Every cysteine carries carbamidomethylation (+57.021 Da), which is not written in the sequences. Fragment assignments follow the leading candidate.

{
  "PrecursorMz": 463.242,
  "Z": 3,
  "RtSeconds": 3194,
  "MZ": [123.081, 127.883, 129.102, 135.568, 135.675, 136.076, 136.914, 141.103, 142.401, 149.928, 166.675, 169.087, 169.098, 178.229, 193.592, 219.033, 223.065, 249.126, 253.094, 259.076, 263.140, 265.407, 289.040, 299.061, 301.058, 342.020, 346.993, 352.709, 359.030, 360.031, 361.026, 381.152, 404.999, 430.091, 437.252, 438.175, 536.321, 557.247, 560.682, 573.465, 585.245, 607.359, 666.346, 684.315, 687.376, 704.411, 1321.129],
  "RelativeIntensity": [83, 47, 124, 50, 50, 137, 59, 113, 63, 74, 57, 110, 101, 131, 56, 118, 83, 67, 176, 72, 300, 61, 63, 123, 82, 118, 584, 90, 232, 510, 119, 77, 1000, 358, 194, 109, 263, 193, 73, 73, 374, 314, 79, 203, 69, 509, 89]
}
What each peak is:
m/z 437.252: y3+ +YVR
m/z 536.321: y4+ +V
m/z 607.359: y5+ +A
m/z 704.411: y6+ +P
m/z 352.709: y6++
m/z 253.094: b2+ +DH
m/z 381.152: b3+ +Q
m/z 438.175: b4+ +G
m/z 585.245: b5+ +F
m/z 684.315: b6+ +V
m/z 557.247: a5+
m/z 136.076: Imm-Y
Interpretation: DHQGFVPAVYVR
Confidence: almost certain
Other candidates: none in contention
Mods: none
Monoisotopic mass: 1386.7044 Da
Explained intensity: 33%
Measured neutral mass: 1386.704 Da
Cleavage: one end was not made by the enzyme

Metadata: The proteins were cleaved with trypsin. Instrument used: Orbitrap Fusion Lumos.